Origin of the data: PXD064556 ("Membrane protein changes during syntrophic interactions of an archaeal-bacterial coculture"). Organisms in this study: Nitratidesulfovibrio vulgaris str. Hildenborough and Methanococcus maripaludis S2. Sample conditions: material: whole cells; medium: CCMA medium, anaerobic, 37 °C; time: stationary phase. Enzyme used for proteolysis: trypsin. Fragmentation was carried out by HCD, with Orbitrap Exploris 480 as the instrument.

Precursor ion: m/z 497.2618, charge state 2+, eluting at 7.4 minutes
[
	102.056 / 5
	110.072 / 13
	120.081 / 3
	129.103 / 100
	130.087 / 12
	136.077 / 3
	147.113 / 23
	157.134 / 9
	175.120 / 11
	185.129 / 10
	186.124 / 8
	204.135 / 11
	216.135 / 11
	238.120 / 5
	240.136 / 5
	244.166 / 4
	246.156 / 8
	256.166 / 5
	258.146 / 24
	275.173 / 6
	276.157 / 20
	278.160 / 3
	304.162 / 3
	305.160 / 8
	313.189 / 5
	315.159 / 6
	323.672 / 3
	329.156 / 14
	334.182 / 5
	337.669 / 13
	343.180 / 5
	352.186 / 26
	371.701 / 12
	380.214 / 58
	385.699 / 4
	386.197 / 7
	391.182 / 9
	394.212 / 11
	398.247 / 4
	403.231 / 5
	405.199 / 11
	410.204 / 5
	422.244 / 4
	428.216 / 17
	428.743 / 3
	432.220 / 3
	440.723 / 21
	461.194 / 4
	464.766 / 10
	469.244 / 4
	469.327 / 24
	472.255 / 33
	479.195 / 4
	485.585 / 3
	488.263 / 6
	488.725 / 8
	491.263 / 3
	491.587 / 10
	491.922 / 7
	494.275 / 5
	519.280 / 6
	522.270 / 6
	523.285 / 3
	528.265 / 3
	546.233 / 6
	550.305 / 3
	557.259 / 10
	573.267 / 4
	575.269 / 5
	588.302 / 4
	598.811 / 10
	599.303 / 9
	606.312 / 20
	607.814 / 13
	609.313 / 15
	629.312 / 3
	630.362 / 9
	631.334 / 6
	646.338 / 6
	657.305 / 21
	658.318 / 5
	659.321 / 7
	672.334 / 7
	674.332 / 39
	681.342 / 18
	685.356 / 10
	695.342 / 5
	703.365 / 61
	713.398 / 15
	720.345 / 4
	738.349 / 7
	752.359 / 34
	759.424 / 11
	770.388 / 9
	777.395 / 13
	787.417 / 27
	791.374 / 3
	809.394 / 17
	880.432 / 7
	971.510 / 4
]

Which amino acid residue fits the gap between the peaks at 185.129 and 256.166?
A residue mass of 71.037, that of alanine (A), matches the observed gap of 71.037.

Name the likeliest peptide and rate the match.
LAAEHPEAR
Chance of being right: 99%

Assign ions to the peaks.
{"y1": 175.120, "y2": 246.156, "y4": 472.255, "y5": 609.313, "y5++": 305.160, "y6": 738.349, "y7": 809.394, "y7++": 405.199, "y8": 880.432, "y8++": 440.723, "b2": 185.129, "b3": 256.166, "b5": 522.270, "b8++": 410.204, "y6-H2O": 720.345, "y7-H2O": 791.374, "a2": 157.134, "a5": 494.275, "Imm-E": 102.056, "Imm-H": 110.072}

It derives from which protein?
Glycosyl transferase, group 2 family protein (DVU_2052, Q72AE5, Nitratidesulfovibrio vulgaris), residues 58 to 66.